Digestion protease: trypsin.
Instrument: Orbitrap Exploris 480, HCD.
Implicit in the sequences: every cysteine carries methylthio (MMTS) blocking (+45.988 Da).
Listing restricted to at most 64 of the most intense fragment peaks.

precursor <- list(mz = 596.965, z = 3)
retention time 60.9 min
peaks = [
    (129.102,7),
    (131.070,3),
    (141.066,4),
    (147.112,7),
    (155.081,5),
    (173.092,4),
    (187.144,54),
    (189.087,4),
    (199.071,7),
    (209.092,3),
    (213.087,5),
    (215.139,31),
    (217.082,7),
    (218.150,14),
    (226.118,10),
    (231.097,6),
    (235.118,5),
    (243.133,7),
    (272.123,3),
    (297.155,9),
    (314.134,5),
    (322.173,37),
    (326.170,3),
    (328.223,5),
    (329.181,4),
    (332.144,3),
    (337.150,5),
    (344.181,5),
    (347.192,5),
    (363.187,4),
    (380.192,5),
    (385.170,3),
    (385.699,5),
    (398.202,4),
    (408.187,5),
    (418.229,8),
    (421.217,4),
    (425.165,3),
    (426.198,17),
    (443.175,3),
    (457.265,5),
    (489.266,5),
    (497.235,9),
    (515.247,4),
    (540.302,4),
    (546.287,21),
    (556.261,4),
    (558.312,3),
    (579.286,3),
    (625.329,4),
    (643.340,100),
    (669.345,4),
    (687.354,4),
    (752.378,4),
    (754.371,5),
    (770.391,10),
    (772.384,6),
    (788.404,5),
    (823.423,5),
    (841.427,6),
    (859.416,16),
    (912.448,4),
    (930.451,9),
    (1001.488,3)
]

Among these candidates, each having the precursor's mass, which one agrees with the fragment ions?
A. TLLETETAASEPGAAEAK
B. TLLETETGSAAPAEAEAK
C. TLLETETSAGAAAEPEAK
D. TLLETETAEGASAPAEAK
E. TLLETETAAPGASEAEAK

Option: A; peptide: TLLETETAASEPGAAEAK.

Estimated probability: 0.99
Fragment assignments: 129.10 y1-18; 147.11 y1; 155.08 PG internal; 173.09 TA internal; 187.14 a2; 189.09 SE-28 internal; 199.07 SE-18 internal; 213.09 ET-18 internal; 215.14 b2; 217.08 SE internal; 218.15 y2; 226.12 PGA internal; 231.10 ET internal; 243.13 LE internal; 272.12 AAE internal; 297.16 PGAA internal; 314.13 SEP internal; 322.17 y7^2; 326.17 LET-18 internal; 328.22 b3; 329.18 y3-18; 332.14 TET internal; 344.18 LET internal; 347.19 y3; 385.17 ASEP internal; 418.23 y4; 426.20 PGAAE internal; 457.27 b4; 489.27 y5; 497.24 PGAAEA internal; 540.30 b5-18; 546.29 y6; 558.31 b5; 625.33 y7-18; 643.34 y7; 669.35 b6-18; 687.35 b6; 754.37 y8-18; 770.39 b7-18; 772.38 y8; 788.40 b7; 841.43 b8-18; 859.42 y9; 912.45 y10-18; 930.45 y10; 1001.49 y11